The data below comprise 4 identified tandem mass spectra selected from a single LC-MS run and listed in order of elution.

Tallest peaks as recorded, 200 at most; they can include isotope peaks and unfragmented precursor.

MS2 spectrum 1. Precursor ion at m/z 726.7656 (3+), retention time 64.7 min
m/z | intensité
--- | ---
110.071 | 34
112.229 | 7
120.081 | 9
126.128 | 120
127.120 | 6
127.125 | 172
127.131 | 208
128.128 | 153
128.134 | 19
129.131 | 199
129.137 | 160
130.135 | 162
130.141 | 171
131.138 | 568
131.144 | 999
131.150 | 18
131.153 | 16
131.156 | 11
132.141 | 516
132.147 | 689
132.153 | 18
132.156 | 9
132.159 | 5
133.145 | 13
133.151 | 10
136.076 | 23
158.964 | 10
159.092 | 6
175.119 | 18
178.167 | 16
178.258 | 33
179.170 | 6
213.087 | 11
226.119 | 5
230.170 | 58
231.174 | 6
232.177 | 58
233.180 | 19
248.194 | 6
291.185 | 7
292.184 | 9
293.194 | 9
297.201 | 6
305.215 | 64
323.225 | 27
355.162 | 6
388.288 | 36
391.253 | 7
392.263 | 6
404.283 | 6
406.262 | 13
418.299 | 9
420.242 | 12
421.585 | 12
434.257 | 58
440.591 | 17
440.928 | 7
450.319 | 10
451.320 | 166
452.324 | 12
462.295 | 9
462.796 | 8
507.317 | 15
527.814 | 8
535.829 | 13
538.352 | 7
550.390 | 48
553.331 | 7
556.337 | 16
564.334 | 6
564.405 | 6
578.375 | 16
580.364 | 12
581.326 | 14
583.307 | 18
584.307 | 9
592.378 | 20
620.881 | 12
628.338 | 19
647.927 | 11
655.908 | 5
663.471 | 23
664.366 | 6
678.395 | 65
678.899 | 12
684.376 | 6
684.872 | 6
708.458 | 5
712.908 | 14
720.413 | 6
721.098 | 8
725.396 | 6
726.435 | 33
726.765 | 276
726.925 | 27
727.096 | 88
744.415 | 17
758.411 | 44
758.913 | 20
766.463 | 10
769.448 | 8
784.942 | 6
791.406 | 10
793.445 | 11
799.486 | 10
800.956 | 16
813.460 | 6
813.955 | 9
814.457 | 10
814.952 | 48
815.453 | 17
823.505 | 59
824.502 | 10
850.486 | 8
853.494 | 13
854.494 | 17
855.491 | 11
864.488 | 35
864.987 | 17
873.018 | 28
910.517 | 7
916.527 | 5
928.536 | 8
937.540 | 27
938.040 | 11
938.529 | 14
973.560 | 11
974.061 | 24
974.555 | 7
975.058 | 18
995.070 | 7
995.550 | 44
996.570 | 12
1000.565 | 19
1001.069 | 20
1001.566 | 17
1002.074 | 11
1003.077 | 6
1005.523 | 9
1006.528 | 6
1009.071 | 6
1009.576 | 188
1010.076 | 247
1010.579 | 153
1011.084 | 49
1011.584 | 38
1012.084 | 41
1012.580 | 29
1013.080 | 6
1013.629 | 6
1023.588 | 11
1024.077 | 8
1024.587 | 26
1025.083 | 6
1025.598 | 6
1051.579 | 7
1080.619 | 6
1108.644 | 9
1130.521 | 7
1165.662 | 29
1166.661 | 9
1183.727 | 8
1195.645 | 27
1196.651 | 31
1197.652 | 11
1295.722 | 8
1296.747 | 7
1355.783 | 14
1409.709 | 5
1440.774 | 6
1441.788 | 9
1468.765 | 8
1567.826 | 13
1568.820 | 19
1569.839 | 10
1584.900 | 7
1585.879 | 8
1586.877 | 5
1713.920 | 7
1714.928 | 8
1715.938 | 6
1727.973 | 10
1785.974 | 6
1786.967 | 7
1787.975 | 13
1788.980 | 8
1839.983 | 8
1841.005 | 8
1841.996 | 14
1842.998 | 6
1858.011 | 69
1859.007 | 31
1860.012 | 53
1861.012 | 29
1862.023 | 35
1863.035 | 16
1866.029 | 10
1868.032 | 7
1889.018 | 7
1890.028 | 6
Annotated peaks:
120.081 → imm(F)
126.128 → reporter ion
127.120 → reporter ion
127.125 → reporter ion
127.131 → reporter ion
128.128 → reporter ion
128.134 → reporter ion
129.131 → reporter ion
129.137 → reporter ion
130.135 → reporter ion
130.141 → reporter ion
131.138 → reporter ion
131.144 → reporter ion
131.150 → reporter ion
132.141 → reporter ion
132.147 → reporter ion
132.153 → reporter ion
133.145 → reporter ion
133.151 → reporter ion
305.215 → whole tag
406.262 → a1+
434.257 → b1+
451.320 → y1+
452.324 → y1+ iso1
507.317 → b3++
535.829 → b4++
550.390 → y2+
553.331 → a2+
581.326 → b2+
620.881 → b6++
663.471 → y3+
678.395 → b7++
678.899 → b7++ iso1
726.765 → parent+++
727.096 → parent+++ iso1
758.411 → b8++
758.913 → b8++ iso1
799.486 → y9++
814.952 → b9++
815.453 → b9++ iso1
823.505 → y4+
824.502 → y4+ iso1
864.488 → b10++
864.987 → b10++ iso1
873.018 → y10++
938.529 → y5+
995.550 → y6+
1013.629 → b3+
1108.644 → y7+
1165.662 → y8+
1166.661 → y8+ iso1
1183.727 → b5+
1355.783 → b7+
1727.973 → b10+
Possible sequences:
* (tmtpro)-EFK(tmtpro)GLGDC(cam)LVK(tmtpro) - high, 99%
Matched intensity: 68%

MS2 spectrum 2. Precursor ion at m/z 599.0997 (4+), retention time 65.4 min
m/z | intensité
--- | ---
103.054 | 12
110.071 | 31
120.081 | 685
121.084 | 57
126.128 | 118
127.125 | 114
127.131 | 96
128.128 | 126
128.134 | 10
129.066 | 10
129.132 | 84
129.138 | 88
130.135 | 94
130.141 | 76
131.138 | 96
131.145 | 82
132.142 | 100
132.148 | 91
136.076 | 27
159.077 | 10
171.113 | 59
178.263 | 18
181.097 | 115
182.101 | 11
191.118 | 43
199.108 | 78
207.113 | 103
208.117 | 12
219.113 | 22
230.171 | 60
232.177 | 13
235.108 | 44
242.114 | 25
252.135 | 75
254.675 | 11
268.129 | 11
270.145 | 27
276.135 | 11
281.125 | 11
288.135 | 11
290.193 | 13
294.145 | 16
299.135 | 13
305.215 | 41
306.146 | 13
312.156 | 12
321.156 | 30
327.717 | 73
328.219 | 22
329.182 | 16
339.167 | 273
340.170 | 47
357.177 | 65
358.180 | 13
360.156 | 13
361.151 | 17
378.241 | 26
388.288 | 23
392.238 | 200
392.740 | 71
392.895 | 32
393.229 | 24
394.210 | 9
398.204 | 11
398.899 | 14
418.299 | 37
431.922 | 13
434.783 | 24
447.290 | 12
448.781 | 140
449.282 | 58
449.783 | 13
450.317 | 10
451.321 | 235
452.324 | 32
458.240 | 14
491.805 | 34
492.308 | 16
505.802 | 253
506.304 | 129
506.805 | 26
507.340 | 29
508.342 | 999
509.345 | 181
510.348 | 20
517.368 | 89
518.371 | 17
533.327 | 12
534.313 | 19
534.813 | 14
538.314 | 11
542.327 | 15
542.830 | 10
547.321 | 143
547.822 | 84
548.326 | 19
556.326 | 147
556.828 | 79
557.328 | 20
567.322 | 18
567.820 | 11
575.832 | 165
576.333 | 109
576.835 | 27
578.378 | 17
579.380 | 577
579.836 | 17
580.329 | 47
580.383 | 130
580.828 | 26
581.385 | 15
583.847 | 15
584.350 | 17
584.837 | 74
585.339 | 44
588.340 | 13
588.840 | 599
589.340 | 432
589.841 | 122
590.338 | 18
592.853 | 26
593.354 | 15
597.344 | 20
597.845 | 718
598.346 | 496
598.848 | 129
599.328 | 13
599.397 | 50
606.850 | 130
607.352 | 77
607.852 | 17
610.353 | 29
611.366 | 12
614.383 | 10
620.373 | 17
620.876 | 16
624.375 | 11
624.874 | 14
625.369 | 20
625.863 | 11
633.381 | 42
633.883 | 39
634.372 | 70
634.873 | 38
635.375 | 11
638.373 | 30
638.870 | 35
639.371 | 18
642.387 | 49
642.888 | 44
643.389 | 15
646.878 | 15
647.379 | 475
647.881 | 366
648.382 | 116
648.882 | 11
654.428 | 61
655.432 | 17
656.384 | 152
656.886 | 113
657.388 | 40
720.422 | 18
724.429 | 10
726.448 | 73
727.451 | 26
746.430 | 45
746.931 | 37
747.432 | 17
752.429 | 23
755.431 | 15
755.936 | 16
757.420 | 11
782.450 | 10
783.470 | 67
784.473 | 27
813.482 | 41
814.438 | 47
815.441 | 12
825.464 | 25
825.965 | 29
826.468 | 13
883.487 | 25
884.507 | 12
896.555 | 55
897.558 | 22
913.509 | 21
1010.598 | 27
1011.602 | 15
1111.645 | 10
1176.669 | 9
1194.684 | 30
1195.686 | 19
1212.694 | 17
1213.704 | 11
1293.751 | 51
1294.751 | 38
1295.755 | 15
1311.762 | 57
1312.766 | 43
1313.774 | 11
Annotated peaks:
110.071 → imm(H)
120.081 → imm(F)
121.084 → imm(F) iso1
126.128 → reporter ion
127.125 → reporter ion
127.131 → reporter ion
128.128 → reporter ion
128.134 → reporter ion
129.066 → int(AG)
129.132 → reporter ion
129.138 → reporter ion
130.135 → reporter ion
130.141 → reporter ion
131.138 → reporter ion
131.145 → reporter ion
132.142 → reporter ion
132.148 → reporter ion
159.077 → int(AS)
171.113 → int(PT-CO)
181.097 → int(PT-H2O)
182.101 → int(PT-H2O) iso1
191.118 → int(FA-CO)
199.108 → int(PT)
207.113 → int(SF-CO)
208.117 → int(SF-CO) iso1
219.113 → int(FA)
235.108 → int(SF)
252.135 → int(PTA-H2O)
254.675 → y2++
270.145 → int(PTA)
276.135 → int(FAG)
288.135 → int(ASF-H2O)
290.193 → y3++
305.215 → whole tag
306.146 → int(ASF)
327.717 → b3++
328.219 → b3++ iso1
329.182 → int(LNT)
339.167 → int(ELN-H2O)
340.170 → int(ELN-H2O) iso1
357.177 → int(ELN)
358.180 → int(ELN) iso1
392.238 → b4++
392.740 → b4++ iso1
418.299 → b1+
448.781 → b5++
449.282 → b5++ iso1
449.783 → b5++ iso2
451.321 → y1+
452.324 → y1+ iso1
505.802 → b6++
506.304 → b6++ iso1
506.805 → b6++ iso2
508.342 → y2+
509.345 → y2+ iso1
510.348 → y2+ iso2
517.368 → b2+
518.371 → b2+ iso1
547.321 → b7-H2O++
547.822 → b7-H2O++ iso1
548.326 → b7-H2O++ iso2
556.326 → b7++
556.828 → b7++ iso1
557.328 → b7++ iso2
579.380 → y3+
580.383 → y3+ iso1
581.385 → y3+ iso2
606.850 → b8++
607.352 → b8++ iso1
607.852 → b8++ iso2
647.379 → b9-H2O++
647.881 → b9-H2O++ iso1
648.382 → b9-H2O++ iso2
648.882 → b9-H2O++ iso3
654.428 → b3+
655.432 → b3+ iso1
656.384 → b9++
656.886 → b9++ iso1
657.388 → b9++ iso2
726.448 → y4+
727.451 → y4+ iso1
746.430 → b11-H2O++
746.931 → b11-H2O++ iso1
747.432 → b11-H2O++ iso2
755.431 → b11++
755.936 → b11++ iso1
783.470 → b4+
784.473 → b4+ iso1
813.482 → y5+
825.464 → b13-H2O++
825.965 → b13-H2O++ iso1
826.468 → b13-H2O++ iso2
896.555 → b5+
897.558 → b5+ iso1
1010.598 → b6+
1011.602 → b6+ iso1
1111.645 → b7+
1194.684 → b8-H2O+
1195.686 → b8-H2O+ iso1
1212.694 → b8+
1213.704 → b8+ iso1
1293.751 → b9-H2O+
1294.751 → b9-H2O+ iso1
1295.755 → b9-H2O+ iso2
1311.762 → b9+
1312.766 → b9+ iso1
1313.774 → b9+ iso2
Possible sequences:
* (tmtpro)-IVHELNTTVPTASFAGK(tmtpro) - high, 99%
Matched intensity: 67%

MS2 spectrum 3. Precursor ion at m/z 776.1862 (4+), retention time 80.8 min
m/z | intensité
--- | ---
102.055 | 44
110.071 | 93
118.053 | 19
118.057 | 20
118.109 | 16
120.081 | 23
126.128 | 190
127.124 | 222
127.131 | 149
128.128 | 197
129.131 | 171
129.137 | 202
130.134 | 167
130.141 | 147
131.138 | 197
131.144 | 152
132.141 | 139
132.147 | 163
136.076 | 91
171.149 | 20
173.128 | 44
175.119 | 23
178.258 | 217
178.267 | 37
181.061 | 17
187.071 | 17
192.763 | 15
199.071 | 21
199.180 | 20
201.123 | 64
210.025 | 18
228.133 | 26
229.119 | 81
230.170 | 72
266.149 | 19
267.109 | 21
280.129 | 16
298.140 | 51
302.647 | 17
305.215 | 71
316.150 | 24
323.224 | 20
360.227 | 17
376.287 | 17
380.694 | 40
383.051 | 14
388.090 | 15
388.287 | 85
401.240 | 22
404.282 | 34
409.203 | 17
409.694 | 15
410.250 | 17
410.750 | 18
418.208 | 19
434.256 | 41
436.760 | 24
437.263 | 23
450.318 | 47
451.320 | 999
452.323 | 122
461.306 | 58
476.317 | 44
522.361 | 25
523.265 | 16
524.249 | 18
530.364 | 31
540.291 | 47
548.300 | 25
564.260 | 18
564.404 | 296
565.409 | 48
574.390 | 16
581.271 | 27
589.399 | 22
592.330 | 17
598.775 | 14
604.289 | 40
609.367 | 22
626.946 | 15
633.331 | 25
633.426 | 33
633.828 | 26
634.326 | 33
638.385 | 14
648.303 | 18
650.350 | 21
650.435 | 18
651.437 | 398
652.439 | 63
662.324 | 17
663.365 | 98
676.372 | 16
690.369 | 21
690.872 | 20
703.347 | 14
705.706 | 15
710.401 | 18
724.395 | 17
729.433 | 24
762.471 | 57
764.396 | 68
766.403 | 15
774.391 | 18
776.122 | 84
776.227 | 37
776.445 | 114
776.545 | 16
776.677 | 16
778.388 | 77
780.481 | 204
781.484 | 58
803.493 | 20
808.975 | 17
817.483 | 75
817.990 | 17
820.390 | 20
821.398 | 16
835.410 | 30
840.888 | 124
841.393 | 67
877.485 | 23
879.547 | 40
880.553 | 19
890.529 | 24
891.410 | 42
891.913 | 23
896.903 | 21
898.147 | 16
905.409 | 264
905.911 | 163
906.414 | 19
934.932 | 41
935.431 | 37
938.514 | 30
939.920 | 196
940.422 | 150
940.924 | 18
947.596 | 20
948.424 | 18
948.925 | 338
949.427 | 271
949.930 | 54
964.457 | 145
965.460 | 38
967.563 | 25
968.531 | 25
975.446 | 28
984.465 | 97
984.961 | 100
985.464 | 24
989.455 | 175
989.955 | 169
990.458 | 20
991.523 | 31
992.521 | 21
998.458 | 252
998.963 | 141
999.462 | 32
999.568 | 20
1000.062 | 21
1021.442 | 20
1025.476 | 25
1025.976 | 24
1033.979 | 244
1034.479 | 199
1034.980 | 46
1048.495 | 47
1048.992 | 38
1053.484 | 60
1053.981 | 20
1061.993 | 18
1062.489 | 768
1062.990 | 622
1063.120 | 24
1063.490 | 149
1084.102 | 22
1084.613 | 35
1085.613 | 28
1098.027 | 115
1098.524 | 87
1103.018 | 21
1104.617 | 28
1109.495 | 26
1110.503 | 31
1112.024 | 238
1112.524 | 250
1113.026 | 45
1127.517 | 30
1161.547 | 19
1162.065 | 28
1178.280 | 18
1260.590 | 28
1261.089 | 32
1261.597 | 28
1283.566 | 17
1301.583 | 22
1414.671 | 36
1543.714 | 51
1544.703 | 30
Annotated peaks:
126.128 → reporter ion
127.124 → reporter ion
127.131 → reporter ion
128.128 → reporter ion
129.131 → reporter ion
129.137 → reporter ion
130.134 → reporter ion
130.141 → reporter ion
131.138 → reporter ion
131.144 → reporter ion
132.141 → reporter ion
132.147 → reporter ion
175.119 → y1+
302.647 → y5++
305.215 → whole tag
376.287 → a1+
404.282 → b1+
540.291 → y5-CH4SO+
604.289 → y5+
650.350 → b3+
703.347 → y6+
710.401 → y7-CH4SO+
764.396 → b4+
774.391 → y7+
808.975 → b9-NH3++
817.483 → b9++
817.990 → b9++ iso1
877.485 → b5+
938.514 → y9-CH4SO+
967.563 → y15-CH4SO++
991.523 → b6+
992.521 → b6+ iso1
999.568 → y15++
1000.062 → y15++ iso1
1104.617 → b7+
Possible sequences:
* (tmtpro)-VMDNLNLPK(tmtpro)PQQIDIAVPANM(ox)R - fairly high, 90%
Matched intensity: 19%

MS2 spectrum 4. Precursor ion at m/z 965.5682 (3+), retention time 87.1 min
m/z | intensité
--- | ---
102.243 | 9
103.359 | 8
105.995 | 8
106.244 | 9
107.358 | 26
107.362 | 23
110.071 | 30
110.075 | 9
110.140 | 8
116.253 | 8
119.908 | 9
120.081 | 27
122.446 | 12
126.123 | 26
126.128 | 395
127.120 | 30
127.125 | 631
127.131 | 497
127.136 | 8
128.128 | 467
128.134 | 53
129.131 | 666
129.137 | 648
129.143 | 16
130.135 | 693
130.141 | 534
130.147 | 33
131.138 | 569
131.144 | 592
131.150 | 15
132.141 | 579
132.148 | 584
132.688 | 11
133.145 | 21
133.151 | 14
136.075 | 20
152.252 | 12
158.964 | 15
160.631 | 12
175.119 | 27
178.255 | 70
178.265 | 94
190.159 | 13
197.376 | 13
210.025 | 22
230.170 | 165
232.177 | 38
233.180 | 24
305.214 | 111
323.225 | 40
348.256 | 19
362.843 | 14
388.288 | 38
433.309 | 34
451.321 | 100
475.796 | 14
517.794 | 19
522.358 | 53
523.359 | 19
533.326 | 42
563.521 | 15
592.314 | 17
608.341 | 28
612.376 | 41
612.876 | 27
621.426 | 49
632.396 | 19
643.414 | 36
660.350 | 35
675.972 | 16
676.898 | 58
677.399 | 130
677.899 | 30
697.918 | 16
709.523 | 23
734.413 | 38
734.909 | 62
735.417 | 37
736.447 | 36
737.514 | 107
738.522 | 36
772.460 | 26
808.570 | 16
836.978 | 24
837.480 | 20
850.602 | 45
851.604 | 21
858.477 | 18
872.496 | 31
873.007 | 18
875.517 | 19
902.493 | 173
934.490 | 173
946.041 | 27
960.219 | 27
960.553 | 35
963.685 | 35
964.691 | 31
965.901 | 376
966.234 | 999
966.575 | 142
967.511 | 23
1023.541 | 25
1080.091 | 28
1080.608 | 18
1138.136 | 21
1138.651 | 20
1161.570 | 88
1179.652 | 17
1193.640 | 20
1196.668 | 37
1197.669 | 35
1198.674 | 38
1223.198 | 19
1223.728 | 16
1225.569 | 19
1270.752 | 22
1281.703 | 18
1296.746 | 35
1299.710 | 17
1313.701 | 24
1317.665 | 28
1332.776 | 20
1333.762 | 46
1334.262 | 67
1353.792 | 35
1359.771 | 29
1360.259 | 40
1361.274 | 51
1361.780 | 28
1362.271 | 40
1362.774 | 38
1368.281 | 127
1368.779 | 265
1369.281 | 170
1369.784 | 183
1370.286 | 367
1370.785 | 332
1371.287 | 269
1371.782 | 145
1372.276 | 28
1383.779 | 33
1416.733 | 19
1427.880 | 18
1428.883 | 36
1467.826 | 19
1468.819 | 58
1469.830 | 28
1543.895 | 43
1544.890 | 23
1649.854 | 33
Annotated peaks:
120.081 → imm(F)
126.123 → reporter ion
126.128 → reporter ion
127.120 → reporter ion
127.125 → reporter ion
127.131 → reporter ion
127.136 → reporter ion
128.128 → reporter ion
128.134 → reporter ion
129.131 → reporter ion
129.137 → reporter ion
129.143 → reporter ion
130.135 → reporter ion
130.141 → reporter ion
130.147 → reporter ion
131.138 → reporter ion
131.144 → reporter ion
131.150 → reporter ion
132.141 → reporter ion
132.148 → reporter ion
133.145 → reporter ion
133.151 → reporter ion
136.075 → imm(Y)
305.214 → whole tag
433.309 → y1-H2O+
451.321 → y1+
522.358 → y2+
523.359 → y2+ iso1
612.376 → y8++
612.876 → y8++ iso1
621.426 → y3+
676.898 → y9++
709.523 → a1+
734.413 → y10++
734.909 → y10++ iso1
735.417 → y10++ iso2
736.447 → y4+
737.514 → b1+
738.522 → b1+ iso1
850.602 → b2+
851.604 → b2+ iso1
963.685 → b3+
964.691 → b3+ iso1
1427.880 → b7+
1467.826 → y10+
Possible sequences:
* (tmtpro)-K(tmtpro)LLSYVDDEAFIRDVAK(tmtpro) - high, 99%
Matched intensity: 56%

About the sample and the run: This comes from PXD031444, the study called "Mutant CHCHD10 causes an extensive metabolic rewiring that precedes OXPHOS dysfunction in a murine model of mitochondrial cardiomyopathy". Biological source: Mus musculus. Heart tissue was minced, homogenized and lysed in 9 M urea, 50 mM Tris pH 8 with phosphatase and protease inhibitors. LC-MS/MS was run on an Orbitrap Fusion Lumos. The sample: material: heart. enzyme=trypsin. Note that the data were acquired on Orbitrap Fusion Lumos with HCD fragmentation.